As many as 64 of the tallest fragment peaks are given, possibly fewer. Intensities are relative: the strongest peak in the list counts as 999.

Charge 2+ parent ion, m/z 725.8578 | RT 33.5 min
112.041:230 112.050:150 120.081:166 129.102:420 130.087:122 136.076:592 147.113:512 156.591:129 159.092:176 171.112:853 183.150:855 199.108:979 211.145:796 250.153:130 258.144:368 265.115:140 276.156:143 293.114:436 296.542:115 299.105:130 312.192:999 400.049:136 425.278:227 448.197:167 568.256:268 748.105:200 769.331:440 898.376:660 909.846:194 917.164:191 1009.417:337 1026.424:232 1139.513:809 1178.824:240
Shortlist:
#1 TPILQEGGSYEEK, probability 99%
Modified residues: none
Calculated mass: 1449.6987 Da
Share of listed intensity explained: 80%
Bond coverage: 8 of 12
Protein: Methyl-accepting chemotaxis protein (TPE_0801, S5ZL48)
Residues: 74-86
Neutral mass: 1449.701 Da
Identified fragments: 147.113 -> y1 +K | 276.156 -> y2 +E | 568.256 -> y4 +YE | 769.331 -> y7 +GGS | 898.376 -> y8 +E | 1026.424 -> y9 +Q | 1139.513 -> y10 +L | 199.108 -> b2 +TP | 312.192 -> b3 +I | 425.278 -> b4 +L | 129.102 -> y1-18 | 130.087 -> y1-17 | 258.144 -> y2-18 | 1009.417 -> y9-17 | 171.112 -> a2 | 183.150 -> PI-28 internal | 211.145 -> PI internal | 293.114 -> YE internal | 136.076 -> imm Y

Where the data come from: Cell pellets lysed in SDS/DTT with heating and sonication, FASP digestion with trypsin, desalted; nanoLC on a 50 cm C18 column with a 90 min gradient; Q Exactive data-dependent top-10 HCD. Recorded for this sample: organism: Treponema pedis; material: cell pellet. The proteins were cleaved with trypsin. The spectra were recorded on Q Exactive.